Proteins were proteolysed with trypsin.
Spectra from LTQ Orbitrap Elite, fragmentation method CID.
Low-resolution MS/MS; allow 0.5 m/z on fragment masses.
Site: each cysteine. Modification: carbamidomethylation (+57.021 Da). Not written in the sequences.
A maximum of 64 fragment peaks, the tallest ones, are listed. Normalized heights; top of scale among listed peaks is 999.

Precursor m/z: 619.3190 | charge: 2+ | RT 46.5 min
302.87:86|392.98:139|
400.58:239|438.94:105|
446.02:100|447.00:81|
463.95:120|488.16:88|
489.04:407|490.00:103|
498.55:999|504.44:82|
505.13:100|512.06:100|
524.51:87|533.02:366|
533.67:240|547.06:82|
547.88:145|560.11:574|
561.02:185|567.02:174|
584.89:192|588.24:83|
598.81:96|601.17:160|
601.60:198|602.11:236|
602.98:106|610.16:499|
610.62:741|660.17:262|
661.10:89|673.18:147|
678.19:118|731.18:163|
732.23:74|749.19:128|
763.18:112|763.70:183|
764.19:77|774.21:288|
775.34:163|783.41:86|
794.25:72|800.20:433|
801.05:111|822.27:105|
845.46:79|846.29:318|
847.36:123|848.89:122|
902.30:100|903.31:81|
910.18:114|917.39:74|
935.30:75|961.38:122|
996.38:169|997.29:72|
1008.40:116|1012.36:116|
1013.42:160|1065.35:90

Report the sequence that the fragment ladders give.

At charge 2+, a precursor m/z of 619.3190 gives a neutral mass of 1236.623 Da.

y series (read from the C-terminus; start 19.018, water plus a proton):
y2 302.87: +283.85 = a gap, perhaps F + H, or H + M(+15.99), or K/Q + R
y3 489.04: +186.17 = W
y4 560.11: +71.07 = A
y5 673.18: +113.07 = L/I
y6 774.21: +101.03 = T
y7 845.46: +71.25 = A
y8 902.30: +56.84 = G
y9 1065.35: +163.05 = Y
How far from the last y ion to MH+? 172.28 = a gap, perhaps A + T, or D + G

b series, reading in from the N-terminus, initial value a proton (1.007):
b ion 392.98: +391.97 = an unresolved gap
b ion 463.95: +70.97 = A
b ion 678.19: +214.24 = a gap, perhaps D + V, or L/I + T
b ion 749.19: +71.00 = A
b ion 935.30: +186.11 = W
How far from the last b ion to MH+ minus water? 284.32 = a gap, perhaps F + H, or H + M(+15.99), or K/Q + R

The steps fix (172.28 Da)YGATLAW(283.85 Da), where a mass stands for residues that they leave open. Leu and Ile weigh the same, so both are written L.

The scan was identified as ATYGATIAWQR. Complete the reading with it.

172.28 Da is AT, whose residues add up to 172.085.
283.85 Da is QR, whose residues add up to 284.160.
Peptide mass: 1236.625 Da (calculated).

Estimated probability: 0.99
Fragment ions: 610.62 = p-H2O^2 | 560.11 = y4 | 489.04 = y3 | 533.02 = y9^2 | 774.21 = y6 | 660.17 = b7-H2O | 561.02 = y4 M+1 | 775.34 = y6 M+1 | 731.18 = b8-H2O | 673.18 = y5 | 392.98 = b4 | 749.19 = b8 | 463.95 = b5 | 678.19 = b7 | 490.00 = y3 M+1 | 446.02 = b5-H2O | 902.30 = y8 | 1065.35 = y9 | 661.10 = b7-H2O M+1 | 302.87 = y2 | 547.06 = b6-H2O | 845.46 = y7 | 935.30 = b9 | 917.39 = b9-H2O | 732.23 = b8-H2O M+1